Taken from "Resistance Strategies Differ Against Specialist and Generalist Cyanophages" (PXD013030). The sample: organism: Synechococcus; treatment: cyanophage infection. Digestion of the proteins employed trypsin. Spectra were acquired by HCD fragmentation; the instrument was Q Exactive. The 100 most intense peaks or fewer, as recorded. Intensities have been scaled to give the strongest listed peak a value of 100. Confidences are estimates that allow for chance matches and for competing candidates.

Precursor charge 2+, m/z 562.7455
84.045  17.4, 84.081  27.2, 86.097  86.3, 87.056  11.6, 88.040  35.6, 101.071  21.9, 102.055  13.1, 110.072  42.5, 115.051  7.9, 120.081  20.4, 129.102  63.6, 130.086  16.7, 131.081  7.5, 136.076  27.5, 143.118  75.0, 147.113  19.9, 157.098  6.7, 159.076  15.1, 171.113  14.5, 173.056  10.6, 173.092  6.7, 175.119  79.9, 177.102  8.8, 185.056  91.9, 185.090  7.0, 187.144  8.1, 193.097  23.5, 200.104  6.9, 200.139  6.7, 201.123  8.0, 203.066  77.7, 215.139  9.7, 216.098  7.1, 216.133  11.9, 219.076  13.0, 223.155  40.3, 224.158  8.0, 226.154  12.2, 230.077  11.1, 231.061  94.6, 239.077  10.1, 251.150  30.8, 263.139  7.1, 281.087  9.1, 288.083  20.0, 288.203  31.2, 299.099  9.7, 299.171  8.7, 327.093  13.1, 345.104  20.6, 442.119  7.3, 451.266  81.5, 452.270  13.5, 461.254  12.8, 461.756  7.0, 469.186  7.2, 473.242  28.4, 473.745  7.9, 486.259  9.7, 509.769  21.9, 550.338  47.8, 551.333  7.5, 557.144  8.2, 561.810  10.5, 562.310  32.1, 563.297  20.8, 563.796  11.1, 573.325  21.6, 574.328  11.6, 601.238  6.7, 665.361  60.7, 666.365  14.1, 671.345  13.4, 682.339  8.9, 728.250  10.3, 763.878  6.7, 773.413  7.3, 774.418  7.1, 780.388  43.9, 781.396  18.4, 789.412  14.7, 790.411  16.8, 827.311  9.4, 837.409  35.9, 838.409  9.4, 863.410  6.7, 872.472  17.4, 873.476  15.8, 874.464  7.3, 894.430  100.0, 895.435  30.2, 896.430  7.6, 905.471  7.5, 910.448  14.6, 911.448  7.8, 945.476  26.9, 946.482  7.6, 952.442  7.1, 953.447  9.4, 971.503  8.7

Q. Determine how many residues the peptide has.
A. Length: 10 residues.

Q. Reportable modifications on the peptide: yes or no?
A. No, none to report.

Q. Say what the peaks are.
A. immonium L/I (86.097); internal-GG-CO (87.056); a1 (88.040); internal-GG (115.051); immonium Y (136.076); internal-DG (173.056); y1 (175.119); a2 (203.066); internal-DGG (230.077); b2 (231.061); internal-VY (263.139); b3 (288.083); y2 (288.203); b4-H2O (327.093); b4 (345.104); b5-H2O (442.119); y3 (451.266); y3 iso1 (452.270); y4 (550.338); b6-H2O (557.144); y5 (665.361); y5 iso1 (666.365); y6 (780.388); y6 iso1 (781.396); y7 (837.409); y7 iso1 (838.409); y8 (894.430); y8 iso1 (895.435)

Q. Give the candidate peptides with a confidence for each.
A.
* DDGGDDVYIR (99%)

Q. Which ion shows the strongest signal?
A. m/z 894.430 is assigned as y8, that is, the last 8 residues (GGDDVYIR), charge 1+.

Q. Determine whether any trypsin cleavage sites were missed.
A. None.

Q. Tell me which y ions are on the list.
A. y1, y2, y3, y4, y5, y6, y7 and y8.